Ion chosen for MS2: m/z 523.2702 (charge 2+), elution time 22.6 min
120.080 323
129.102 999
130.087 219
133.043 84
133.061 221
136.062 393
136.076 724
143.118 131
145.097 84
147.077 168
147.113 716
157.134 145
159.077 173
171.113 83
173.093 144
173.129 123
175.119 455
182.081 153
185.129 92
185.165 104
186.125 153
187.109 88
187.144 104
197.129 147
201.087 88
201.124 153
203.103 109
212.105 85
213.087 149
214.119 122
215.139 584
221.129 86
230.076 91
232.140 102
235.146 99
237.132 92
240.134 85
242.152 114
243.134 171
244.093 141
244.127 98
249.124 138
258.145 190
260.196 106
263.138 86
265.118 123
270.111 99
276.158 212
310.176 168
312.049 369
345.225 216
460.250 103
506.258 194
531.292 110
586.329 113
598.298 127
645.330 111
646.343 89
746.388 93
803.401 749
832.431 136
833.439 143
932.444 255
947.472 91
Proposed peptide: LEGTNADLGR [0.99]
Modifications: none | Calculated mass: 1044.5200 Da | Cleavages seen: 8 of 9 | Neutral mass: 1044.526 Da | Order not shown by the fragments: G3-T4
Marked peaks:
120.080 323 n/a
129.102 999 n/a
130.087 219 n/a
133.043 84 n/a
133.061 221 n/a
136.062 393 n/a
136.076 724 n/a
143.118 131 n/a
145.097 84 n/a
147.077 168 n/a
147.113 716 n/a
157.134 145 n/a
159.077 173 n/a
171.113 83 n/a
173.093 144 n/a
173.129 123 n/a
175.119 455 y1
182.081 153 n/a
185.129 92 n/a
185.165 104 n/a
186.125 153 n/a
187.109 88 n/a
187.144 104 n/a
197.129 147 n/a
201.087 88 n/a
201.124 153 n/a
203.103 109 n/a
212.105 85 n/a
213.087 149 n/a
214.119 122 n/a
215.139 584 a2
221.129 86 n/a
230.076 91 n/a
232.140 102 y2
235.146 99 n/a
237.132 92 n/a
240.134 85 n/a
242.152 114 n/a
243.134 171 b2
244.093 141 n/a
244.127 98 n/a
249.124 138 n/a
258.145 190 n/a
260.196 106 n/a
263.138 86 n/a
265.118 123 n/a
270.111 99 n/a
276.158 212 n/a
310.176 168 n/a
312.049 369 n/a
345.225 216 y3
460.250 103 y4
506.258 194 n/a
531.292 110 y5
586.329 113 n/a
598.298 127 n/a
645.330 111 y6
646.343 89 n/a
746.388 93 n/a
803.401 749 y8
832.431 136 n/a
833.439 143 n/a
932.444 255 y9
947.472 91 n/a

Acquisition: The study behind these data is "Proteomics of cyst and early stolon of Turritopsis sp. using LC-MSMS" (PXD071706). Cysts and early stolons lysed, reduced/alkylated, proteolytically digested and cleaned up; label-free LC-MS/MS on an Orbitrap instrument; data processed in Proteome Discoverer. Experimental condition: organism: Turritopsis sp; material: early stolon; treatment: mechanical injury. Cleavage enzyme: trypsin. MS instrument: LTQ Orbitrap | fragmentation: HCD.